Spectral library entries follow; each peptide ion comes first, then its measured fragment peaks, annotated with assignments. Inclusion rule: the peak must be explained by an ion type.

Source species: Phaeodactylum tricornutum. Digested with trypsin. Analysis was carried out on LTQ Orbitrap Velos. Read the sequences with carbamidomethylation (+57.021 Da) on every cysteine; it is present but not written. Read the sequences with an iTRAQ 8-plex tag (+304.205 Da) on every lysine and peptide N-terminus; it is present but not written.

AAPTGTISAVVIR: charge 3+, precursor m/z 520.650
BEGIN PEAKS
175.12 -> 7 y1
376.25 -> 11 b1
387.27 -> 11 y3
447.28 -> 39 b2
449.77 -> 11 y9-NH3^2
486.34 -> 25 y4
514.65 -> 33 parent-H2O^3
548.32 -> 11 y11-H2O^2
557.38 -> 25 y5
644.41 -> 100 y6
645.39 -> 8 b4
702.40 -> 12 b5
757.49 -> 15 y7
785.44 -> 28 b6-H2O
803.45 -> 31 b6
858.54 -> 7 y8
915.56 -> 10 y9
END PEAKS
Conf.: near certain

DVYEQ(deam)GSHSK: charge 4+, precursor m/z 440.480
BEGIN PEAKS
102.06 -> 10 E immonium
136.08 -> 100 Y immonium
338.21 -> 13 y3^2
410.23 -> 39 y5^2
414.21 -> 13 y8^3
420.24 -> 92 b1
451.31 -> 20 y1
465.75 -> 29 y6-H2O^2
474.76 -> 55 y6^2
519.31 -> 82 b2
530.27 -> 49 y7-H2O^2
538.35 -> 17 y2
539.28 -> 95 y7^2
620.81 -> 69 y8^2
682.37 -> 20 b3
END PEAKS
Conf.: near certain

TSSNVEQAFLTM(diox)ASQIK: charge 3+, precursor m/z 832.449
BEGIN PEAKS
101.07 -> 14 Q immonium
240.10 -> 7 int EQ-H2O
258.11 -> 12 int EQ
265.08 -> 18 int TM(diox)
305.21 -> 16 cleaved tag
406.26 -> 11 b1
451.32 -> 100 y1
564.40 -> 55 y2
675.44 -> 8 y3-NH3
692.46 -> 14 y3
694.36 -> 40 b4
779.49 -> 44 y4
793.43 -> 51 b5
850.53 -> 26 y5
922.48 -> 50 b6
1013.56 -> 24 y6
1050.54 -> 34 b7
1114.60 -> 44 y7
1121.57 -> 70 b8
1227.69 -> 15 y8
1268.64 -> 40 b9
1374.76 -> 7 y9
1381.72 -> 17 b10
END PEAKS
Conf.: very likely